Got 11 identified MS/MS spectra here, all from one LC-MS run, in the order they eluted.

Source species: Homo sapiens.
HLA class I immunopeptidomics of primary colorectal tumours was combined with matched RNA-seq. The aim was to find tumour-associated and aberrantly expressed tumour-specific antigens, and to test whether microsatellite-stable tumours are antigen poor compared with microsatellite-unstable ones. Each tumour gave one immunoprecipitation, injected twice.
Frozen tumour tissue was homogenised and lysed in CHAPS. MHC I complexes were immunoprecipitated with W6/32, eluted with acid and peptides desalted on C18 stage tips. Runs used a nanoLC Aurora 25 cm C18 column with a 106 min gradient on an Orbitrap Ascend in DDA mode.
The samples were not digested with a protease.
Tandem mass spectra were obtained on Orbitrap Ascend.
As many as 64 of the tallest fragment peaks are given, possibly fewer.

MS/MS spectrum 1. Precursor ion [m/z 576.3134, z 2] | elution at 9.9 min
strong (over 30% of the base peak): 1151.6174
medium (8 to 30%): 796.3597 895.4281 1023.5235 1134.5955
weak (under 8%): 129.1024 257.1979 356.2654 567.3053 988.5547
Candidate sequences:
1. KKVSQNREY, 90%
Mods: none; Explained intensity: 91%
Matched peaks:
  257.1979 b2+
  356.2654 b3+
  567.3053 precursor-H2O++
  796.3597 y6+
  895.4281 y7+
  1023.5235 y8+
  1151.6174 precursor+

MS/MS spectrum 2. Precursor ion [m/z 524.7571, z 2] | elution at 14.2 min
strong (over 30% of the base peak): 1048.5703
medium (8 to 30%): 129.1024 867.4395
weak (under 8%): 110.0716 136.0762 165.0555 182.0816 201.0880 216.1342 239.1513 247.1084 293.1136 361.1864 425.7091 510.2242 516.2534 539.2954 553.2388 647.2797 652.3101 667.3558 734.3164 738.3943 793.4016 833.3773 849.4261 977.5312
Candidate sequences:
1. SKVSHQAEY, 99%
Mods: none; Explained intensity: 26%
Matched peaks:
  110.0716 imm(H)
  136.0762 imm(Y)
  182.0816 y1+
  216.1342 b2+
  293.1136 y2-H2O+
  361.1864 b7-NH3++
  425.7091 b8-NH3++
  510.2242 y4+
  516.2534 precursor-NH3++
  539.2954 b5+
  647.2797 y5+
  667.3558 b6+
  734.3164 y6+
  738.3943 b7+
  833.3773 y7+
  849.4261 b8-H2O+
  867.4395 b8+

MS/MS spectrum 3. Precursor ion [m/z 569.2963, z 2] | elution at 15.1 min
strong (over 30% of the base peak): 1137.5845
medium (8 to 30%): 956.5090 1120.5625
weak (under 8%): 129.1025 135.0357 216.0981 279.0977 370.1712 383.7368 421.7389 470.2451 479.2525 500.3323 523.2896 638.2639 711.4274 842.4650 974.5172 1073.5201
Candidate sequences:
1. RKSKPNMNY, 99%
Mods: none; Explained intensity: 78%
Matched peaks:
  279.0977 y2-NH3+
  421.7389 b7++
  470.2451 b8-NH3++
  500.3323 b4+
  638.2639 y5+
  711.4274 b6+
  842.4650 b7+
  956.5090 b8+
  1137.5845 precursor+

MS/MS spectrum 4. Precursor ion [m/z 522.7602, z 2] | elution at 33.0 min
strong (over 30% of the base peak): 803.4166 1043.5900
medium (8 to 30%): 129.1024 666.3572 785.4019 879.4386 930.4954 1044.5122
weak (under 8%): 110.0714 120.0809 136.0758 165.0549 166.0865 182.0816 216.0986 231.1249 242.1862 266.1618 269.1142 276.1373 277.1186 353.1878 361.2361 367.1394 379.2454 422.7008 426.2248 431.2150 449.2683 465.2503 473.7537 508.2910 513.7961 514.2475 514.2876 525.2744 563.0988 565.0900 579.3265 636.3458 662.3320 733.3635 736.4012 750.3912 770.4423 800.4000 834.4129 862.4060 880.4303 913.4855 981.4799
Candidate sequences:
1. HKIEAGNEF, 99%
Mods: none; Explained intensity: 20%
Matched peaks:
  110.0714 imm(H)
  120.0809 imm(F)
  166.0865 y1+
  266.1618 b2+
  277.1186 y2-H2O+
  361.2361 b3-H2O+
  379.2454 b3+
  431.2150 b8-H2O++
  508.2910 b4+
  514.2475 precursor-NH3++
  579.3265 b5+
  636.3458 b6+
  733.3635 b7-NH3+
  750.3912 b7+
  862.4060 b8-NH3+
  879.4386 b8+
  1044.5122 precursor+

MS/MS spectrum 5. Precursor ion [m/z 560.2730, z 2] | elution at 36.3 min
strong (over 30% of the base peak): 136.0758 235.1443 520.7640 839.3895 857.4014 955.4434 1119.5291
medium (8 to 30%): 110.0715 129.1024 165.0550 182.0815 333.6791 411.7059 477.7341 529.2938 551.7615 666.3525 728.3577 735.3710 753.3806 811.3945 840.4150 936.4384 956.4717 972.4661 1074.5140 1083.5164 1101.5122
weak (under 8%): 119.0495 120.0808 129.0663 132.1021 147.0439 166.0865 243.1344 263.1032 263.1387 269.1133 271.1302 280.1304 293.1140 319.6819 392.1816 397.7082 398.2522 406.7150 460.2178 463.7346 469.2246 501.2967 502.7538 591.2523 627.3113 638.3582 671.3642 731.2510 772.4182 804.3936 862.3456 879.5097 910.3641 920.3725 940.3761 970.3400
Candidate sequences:
1. RQLMHSSNF, 99%
Mods: none; Explained intensity: 23%
Matched peaks:
  110.0715 imm(H)
  120.0808 imm(F)
  166.0865 y1+
  263.1032 y2-NH3+
  280.1304 y2+
  333.6791 b5++
  398.2522 b3+
  411.7059 b7-H2O++
  469.2246 b8-NH3++
  477.7341 b8++
  501.2967 a4+
  529.2938 b4+
  551.7615 precursor-NH3++
  591.2523 y5+
  638.3582 a5+
  666.3525 b5+
  735.3710 b6-H2O+
  753.3806 b6+
  840.4150 b7+

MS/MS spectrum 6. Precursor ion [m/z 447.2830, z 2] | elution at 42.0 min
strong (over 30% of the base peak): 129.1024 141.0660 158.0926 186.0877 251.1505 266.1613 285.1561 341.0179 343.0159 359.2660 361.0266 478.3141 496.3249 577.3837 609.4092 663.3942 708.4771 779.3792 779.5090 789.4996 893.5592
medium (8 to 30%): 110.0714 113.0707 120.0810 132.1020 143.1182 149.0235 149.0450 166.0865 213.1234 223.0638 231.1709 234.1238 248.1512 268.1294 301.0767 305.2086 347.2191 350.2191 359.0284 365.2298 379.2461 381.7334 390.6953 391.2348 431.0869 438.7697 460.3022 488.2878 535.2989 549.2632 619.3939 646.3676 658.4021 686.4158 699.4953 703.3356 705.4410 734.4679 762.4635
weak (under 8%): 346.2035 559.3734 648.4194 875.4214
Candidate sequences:
1. NAVLHKVL, 99%
Mods: none; Explained intensity: 52%
Matched peaks:
  110.0714 imm(H)
  132.1020 y1+
  158.0926 a2+
  186.0877 b2+
  231.1709 y2+
  268.1294 b3-NH3+
  285.1561 b3+
  305.2086 y5++
  350.2191 int. VLH
  359.2660 y3+
  365.2298 int. HKV
  379.2461 int. LHK
  381.7334 b7++
  438.7697 precursor-NH3++
  478.3141 y4-H2O+
  496.3249 y4+
  535.2989 b5+
  609.4092 y5+
  646.3676 b6-NH3+
  663.3942 b6+
  708.4771 y6+
  734.4679 a7+
  762.4635 b7+
  779.5090 y7+
  893.5592 precursor+

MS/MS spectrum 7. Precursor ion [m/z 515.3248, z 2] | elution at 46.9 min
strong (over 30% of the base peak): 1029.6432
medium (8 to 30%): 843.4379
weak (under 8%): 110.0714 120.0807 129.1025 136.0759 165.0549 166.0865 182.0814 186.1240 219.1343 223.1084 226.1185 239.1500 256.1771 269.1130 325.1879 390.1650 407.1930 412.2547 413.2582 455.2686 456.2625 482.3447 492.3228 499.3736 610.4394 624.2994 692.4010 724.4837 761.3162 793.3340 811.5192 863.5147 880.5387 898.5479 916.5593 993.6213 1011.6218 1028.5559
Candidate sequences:
1. VRLLKNSSL, 90%
Mods: none; Explained intensity: 52%
Matched peaks:
  219.1343 y2+
  239.1500 b2-NH3+
  256.1771 b2+
  482.3447 b4+
  610.4394 b5+
  724.4837 b6+
  811.5192 b7+
  880.5387 b8-H2O+
  898.5479 b8+
  1029.6432 precursor+

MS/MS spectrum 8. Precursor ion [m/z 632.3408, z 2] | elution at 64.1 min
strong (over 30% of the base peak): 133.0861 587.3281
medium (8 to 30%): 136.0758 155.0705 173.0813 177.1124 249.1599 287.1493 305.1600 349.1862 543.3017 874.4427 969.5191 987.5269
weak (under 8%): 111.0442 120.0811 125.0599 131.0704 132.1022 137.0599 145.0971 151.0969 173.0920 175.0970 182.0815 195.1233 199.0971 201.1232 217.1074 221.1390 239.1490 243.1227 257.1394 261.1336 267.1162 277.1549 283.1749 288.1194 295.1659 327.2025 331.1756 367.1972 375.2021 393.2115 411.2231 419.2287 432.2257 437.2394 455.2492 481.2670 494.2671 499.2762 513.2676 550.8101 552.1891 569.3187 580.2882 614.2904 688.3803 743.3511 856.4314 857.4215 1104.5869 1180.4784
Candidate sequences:
1. YLIGEKQHYL, 99%
Mods: none; Explained intensity: 18%
Matched peaks:
  132.1022 y1+
  136.0758 imm(Y)
  249.1599 a2+
  277.1549 b2+
  295.1659 y2+
  432.2257 y3+
  494.2671 y8++
  550.8101 y9++
  688.3803 y5+
  856.4314 y7-H2O+
  857.4215 y7-NH3+
  874.4427 y7+
  969.5191 b8+
  987.5269 y8+

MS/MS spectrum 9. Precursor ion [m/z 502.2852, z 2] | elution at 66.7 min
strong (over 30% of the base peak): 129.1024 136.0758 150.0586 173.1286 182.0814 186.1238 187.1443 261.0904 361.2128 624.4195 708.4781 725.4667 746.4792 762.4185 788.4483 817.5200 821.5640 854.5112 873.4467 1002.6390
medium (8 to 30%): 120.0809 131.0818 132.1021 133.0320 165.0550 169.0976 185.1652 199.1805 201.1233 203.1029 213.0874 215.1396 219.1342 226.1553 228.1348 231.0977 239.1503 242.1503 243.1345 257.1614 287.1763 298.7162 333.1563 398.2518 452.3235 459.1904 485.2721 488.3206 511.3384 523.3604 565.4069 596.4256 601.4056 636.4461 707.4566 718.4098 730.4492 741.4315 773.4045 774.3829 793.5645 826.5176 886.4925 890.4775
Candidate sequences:
1. IQRLITEM, 99%
Mods: none; Explained intensity: 30%
Matched peaks:
  150.0586 y1+
  242.1503 b2+
  261.0904 y2-H2O+
  398.2518 b3+
  511.3384 b4+
  596.4256 a5+
  624.4195 b5+
  707.4566 b6-H2O+
  725.4667 b6+
  762.4185 y6+
  826.5176 a7+
  854.5112 b7+
  873.4467 y7-NH3+
  890.4775 y7+

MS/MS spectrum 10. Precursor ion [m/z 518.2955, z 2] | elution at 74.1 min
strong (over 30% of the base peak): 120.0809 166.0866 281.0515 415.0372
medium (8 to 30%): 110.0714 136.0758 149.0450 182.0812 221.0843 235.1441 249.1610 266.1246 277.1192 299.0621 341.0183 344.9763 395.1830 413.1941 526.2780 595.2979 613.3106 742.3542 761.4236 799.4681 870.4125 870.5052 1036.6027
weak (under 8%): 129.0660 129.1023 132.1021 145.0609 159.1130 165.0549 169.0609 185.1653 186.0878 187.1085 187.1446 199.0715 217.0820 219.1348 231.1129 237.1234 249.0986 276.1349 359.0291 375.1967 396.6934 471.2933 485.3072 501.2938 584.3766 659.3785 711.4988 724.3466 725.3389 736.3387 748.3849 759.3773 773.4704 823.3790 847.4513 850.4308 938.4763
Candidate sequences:
1. KQTLLTNAF, 98%
Mods: none; Explained intensity: 17%
Matched peaks:
  120.0809 imm(F)
  166.0866 y1+
  237.1234 y2+
  471.2933 b4+
  584.3766 b5+
  761.4236 y7-H2O+
  799.4681 b7+
  870.5052 b8+

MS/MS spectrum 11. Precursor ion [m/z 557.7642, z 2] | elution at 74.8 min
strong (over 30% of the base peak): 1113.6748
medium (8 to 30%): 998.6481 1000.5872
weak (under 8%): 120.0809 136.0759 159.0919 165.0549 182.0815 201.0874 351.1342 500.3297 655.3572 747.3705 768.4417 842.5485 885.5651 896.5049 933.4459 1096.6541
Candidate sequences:
1. AKFVDGEWY, 90%
Mods: none; Explained intensity: 8%
Matched peaks:
  120.0809 imm(F)
  136.0759 imm(Y)
  159.0919 imm(W)
  182.0815 y1+
  747.3705 b7+
  933.4459 b8+